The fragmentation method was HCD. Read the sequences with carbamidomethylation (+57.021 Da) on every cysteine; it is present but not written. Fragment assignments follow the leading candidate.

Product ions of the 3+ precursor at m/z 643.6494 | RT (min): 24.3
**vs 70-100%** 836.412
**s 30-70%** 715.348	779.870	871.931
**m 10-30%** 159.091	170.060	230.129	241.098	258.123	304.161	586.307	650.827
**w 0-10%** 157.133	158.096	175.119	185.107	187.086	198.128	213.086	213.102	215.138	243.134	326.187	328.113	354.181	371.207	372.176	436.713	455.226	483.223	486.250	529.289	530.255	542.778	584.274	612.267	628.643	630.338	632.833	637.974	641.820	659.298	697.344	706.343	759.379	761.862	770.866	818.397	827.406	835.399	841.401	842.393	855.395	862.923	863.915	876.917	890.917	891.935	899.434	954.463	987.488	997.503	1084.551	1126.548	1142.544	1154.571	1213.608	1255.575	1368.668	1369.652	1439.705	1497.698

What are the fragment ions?
159.09 -> immonium W, 175.12 -> y1, 215.14 -> int LE-CO, 230.13 -> a2, 243.13 -> int LE, 258.12 -> b2, 304.16 -> y2, 371.21 -> b3, 372.18 -> int LEE, 436.71 -> y7²⁺, 486.25 -> y8²⁺, 530.26 -> y4, 586.31 -> y10²⁺, 637.97 -> precursor-NH3³⁺, 641.82 -> y11-H2O²⁺, 650.83 -> y11²⁺, 659.30 -> y5, 706.34 -> y12-H2O²⁺, 715.35 -> y12²⁺, 770.87 -> y13-H2O²⁺, 779.87 -> y13²⁺, 827.41 -> y14-H2O²⁺, 836.41 -> y14²⁺, 855.40 -> y7-NH3, 862.92 -> y15-H2O²⁺, 871.93 -> y15²⁺, 954.46 -> y8-NH3, 1154.57 -> y10-NH3

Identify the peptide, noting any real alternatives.
WALEEESLVGREPEER (near certain, 99%)

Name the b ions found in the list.
b2 and b3.

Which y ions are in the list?
y1, y2, y4, y5, y7, y8, y10, y11, y12, y13, y14 and y15.

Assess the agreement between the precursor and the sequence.
That is an error of -0.6 ppm, since the calculated m/z is 643.6498.